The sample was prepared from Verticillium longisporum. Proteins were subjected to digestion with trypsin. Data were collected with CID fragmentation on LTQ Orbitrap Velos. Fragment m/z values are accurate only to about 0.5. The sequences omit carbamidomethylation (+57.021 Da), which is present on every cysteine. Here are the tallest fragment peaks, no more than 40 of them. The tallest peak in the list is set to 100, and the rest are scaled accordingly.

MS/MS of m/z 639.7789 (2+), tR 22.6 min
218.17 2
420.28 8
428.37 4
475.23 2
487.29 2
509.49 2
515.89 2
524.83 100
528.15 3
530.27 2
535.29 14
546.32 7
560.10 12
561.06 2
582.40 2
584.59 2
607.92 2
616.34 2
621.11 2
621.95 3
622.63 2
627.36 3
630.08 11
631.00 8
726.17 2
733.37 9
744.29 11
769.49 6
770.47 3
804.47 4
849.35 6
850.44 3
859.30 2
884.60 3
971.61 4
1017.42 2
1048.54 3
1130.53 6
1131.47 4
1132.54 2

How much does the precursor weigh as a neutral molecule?
1277.543 Da [(m/z − 1.00728) × 2].

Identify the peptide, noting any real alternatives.
DDPM(+15.99)AVVDSDAK
Probability: 99%

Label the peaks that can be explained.
218.17 y2; 420.28 y4; 475.23 b4; 515.89 y10-H2O²⁺; 524.83 y10²⁺; 528.15 b5-H2O; 535.29 y5; 546.32 b5; 616.34 y6-H2O; 627.36 b6-H2O; 733.37 y7; 744.29 b7; 804.47 y8; 1048.54 y10; 1132.54 b11

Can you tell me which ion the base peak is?
What appears at m/z 524.83 is y10²⁺, namely the last 10 residues (PMAVVDSDAK), charge 2+.

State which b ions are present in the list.
b4, b5, b7 and b11.

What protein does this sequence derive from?
Patulin synthase like protein (HYQ45_008904, A0A8I2ZLD1), residues 600 to 611 (shared; other genes: 2).

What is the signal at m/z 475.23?
At m/z 475.23 the ion is b4, which denotes the first 4 residues (DDPM), charge 1+.